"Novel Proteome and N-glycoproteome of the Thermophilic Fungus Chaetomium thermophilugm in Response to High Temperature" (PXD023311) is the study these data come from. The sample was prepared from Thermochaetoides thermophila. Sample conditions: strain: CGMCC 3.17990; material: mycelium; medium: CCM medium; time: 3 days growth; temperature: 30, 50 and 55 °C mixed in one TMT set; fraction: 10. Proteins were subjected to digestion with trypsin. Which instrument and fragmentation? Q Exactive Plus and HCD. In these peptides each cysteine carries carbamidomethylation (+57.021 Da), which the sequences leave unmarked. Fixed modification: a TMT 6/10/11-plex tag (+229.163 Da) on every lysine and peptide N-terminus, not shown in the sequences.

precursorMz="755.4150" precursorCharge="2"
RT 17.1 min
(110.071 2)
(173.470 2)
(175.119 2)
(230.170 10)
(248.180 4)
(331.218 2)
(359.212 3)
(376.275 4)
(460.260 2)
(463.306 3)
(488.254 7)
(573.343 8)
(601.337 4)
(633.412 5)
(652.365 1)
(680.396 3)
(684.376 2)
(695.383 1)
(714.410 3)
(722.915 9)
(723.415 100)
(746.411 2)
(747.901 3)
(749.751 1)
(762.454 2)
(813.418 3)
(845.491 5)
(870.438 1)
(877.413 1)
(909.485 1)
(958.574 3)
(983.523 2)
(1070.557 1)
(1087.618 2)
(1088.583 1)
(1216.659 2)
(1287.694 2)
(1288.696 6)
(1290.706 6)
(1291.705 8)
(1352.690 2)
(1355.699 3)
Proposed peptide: EEIM[+15.9949]EGLSK (prob. 99%)
Mass error: -0.5 ppm; Cleavages seen: 7 of 8; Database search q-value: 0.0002; Protein match: glutamine--fructose-6-phosphate transaminase (isomerizing) (CTHT_0003740, G0RZP9); Species: Chaetomium thermophilum; Measured neutral mass: 1508.815 Da; Stretches of unproven order: G6-L7
Identified fragments:
230.170: tag ion
331.218: a1
359.212: b1
376.275: y1
460.260: a2
463.306: y2
488.254: b2
573.343: a3
601.337: b3
633.412: y4
684.376: b4-CH4SO
723.415: prec-CH4SO++
746.411: prec-H2O++
762.454: y5
813.418: b5-CH4SO
845.491: y6-CH4SO
870.438: b6-CH4SO
877.413: b5
909.485: y6
958.574: y7-CH4SO
983.523: b7-CH4SO
1070.557: b8-CH4SO
1087.618: y8-CH4SO